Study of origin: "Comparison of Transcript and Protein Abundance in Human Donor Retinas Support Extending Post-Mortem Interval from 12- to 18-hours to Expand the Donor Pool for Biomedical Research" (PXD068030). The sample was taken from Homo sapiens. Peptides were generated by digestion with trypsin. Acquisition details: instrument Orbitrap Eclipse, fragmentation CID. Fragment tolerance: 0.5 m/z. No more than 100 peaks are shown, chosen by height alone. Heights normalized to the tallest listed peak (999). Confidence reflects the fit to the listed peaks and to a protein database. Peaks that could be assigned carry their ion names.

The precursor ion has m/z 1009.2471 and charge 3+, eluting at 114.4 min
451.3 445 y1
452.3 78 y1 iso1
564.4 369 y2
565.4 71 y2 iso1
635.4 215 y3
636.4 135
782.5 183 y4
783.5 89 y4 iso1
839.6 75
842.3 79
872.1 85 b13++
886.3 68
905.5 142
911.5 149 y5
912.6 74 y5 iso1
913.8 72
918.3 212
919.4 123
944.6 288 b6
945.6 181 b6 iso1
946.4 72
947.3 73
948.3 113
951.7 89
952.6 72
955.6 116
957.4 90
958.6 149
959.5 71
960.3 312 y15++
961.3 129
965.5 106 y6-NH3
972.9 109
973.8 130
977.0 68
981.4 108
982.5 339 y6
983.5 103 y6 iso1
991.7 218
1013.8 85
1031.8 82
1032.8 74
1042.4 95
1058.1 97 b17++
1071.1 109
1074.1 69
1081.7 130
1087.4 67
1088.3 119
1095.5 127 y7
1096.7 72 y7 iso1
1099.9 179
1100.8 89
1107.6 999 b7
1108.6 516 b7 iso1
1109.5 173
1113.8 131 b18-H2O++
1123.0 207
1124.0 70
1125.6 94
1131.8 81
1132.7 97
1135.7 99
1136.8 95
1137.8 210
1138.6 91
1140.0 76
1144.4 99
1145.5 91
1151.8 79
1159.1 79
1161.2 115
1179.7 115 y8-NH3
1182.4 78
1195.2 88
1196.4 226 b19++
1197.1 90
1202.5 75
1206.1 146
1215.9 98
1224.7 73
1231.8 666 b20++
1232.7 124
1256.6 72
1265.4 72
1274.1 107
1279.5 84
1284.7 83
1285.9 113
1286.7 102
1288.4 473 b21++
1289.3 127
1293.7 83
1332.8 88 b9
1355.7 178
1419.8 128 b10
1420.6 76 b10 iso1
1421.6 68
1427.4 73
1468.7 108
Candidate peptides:
* (tmtpro)-QNVQGLYPQSPLLSTIAEFALK(tmtpro) (prob. 0.99)
Modifications: a TMTpro tag on the N-terminus and a TMTpro tag on K22
Elemental formula: C127[13C]14H227N29[15N]4O39
Mass error: +1.6 ppm
Intensity explained: 48%
Bond coverage: 12 of 21
Order not shown by the fragments: Q1-L6, P8-Q9, P11-L13, S14-T15